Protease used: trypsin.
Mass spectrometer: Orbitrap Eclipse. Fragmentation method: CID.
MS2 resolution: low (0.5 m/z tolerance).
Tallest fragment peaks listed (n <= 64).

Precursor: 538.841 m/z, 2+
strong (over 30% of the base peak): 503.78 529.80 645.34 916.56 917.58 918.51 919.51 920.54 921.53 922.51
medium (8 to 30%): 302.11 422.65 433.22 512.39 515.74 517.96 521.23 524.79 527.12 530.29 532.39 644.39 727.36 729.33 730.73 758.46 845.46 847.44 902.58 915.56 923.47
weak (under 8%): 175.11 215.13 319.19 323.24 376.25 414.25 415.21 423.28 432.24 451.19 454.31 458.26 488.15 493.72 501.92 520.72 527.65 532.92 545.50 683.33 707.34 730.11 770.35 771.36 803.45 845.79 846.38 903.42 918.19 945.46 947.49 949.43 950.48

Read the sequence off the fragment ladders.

With a charge of 2+, the precursor at m/z 538.841 amounts to 1075.667 Da as a neutral molecule.

For the y series, read from the C-terminus and start from water plus a proton (19.018):
y1 175.11: +156.09 = R
y3 319.19: +144.08 = a gap that could be G + S
y4 432.24: +113.05 = L/I
y6 644.39: +212.15 = a gap that could be D + P, or L/I + V
Whole peptide (MH+) minus the last y ion: 432.28 = Q with the terminal +304.21

b-ion ladder, read starting at the N-terminus, from a single proton (1.007):
b1 433.22: +432.21 = Q with the terminal +304.21
b2 532.39: +99.17 = V
b3 645.34: +112.95 = L/I
b4 758.46: +113.12 = L/I
b5 845.46: +87.00 = S
b6 902.58: +57.12 = G
Subtracting water and the last b ion from MH+: 156.08 = R

This spectrum was matched to (tmtpro)-QVILSGR, which has a computed mass of 1075.667 Da. Telling L from I takes more than these masses.

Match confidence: firm, 99%
Assigned peaks:
mz,ion
175.11,y1
319.19,y3
432.24,y4
644.39,y6
433.22,b1
532.39,b2
645.34,b3
758.46,b4
845.46,b5
902.58,b6
215.13,y2-NH3
302.11,y3-NH3
414.25,y4-H2O
415.21,y4-NH3
529.80,prec-H2O^2
903.42,b6+i